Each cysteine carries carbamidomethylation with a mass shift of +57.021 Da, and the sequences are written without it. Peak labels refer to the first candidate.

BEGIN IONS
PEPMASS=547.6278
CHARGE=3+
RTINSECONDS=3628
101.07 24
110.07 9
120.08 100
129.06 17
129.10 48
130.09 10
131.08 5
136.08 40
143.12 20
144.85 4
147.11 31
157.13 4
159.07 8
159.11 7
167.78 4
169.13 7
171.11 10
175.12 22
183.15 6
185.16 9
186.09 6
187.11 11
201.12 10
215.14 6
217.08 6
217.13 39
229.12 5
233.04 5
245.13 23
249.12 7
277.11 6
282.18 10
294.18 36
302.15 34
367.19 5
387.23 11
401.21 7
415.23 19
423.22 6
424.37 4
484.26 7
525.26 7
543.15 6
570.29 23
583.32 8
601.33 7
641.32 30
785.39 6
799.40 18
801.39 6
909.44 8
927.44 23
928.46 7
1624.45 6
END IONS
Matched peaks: 147.11 is y1 +K | 294.18 is y2 +F | 423.22 is y3 +E | 570.29 is y4 +F | 641.32 is y5 +A | 799.40 is y7 +GT | 927.44 is y9 +GA | 187.11 is b2 +VS | 601.33 is b6 | 129.10 is y1-H2O | 130.09 is y1-NH3 | 909.44 is y9-H2O | 282.18 is b3-H2O | 583.32 is b6-H2O | 159.11 is a2 | 101.07 is int GA-CO | 129.06 is int GA | 131.08 is int GT-CO | 143.12 is int GI-CO | 159.07 is int GT | 171.11 is int GI | 186.09 is int GAG | 201.12 is int SI | 217.13 is int PF-CO | 245.13 is int PF | 249.12 is int FE-CO | 277.11 is int FE | 302.15 is int PFG | 415.23 is int IPFG | 120.08 is imm(F)
Sequence: VSIPFGIGAGTAFEFK
Est. probability: 99%
Modified residues: none; Calculated monoisotopic mass: 1639.8610 Da; Precursor error: +0.4 ppm; Bond coverage: 9 of 15; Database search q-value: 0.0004; Measured neutral mass: 1639.862 Da; Residues the ladder does not order: V1-S2, I3-G6, G8-A9, G10-T11

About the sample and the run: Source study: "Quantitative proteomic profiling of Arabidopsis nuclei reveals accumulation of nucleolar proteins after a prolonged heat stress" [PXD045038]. The specimen is from Arabidopsis thaliana. Proteins were proteolysed with trypsin. Mass spectrometer: Q Exactive Plus.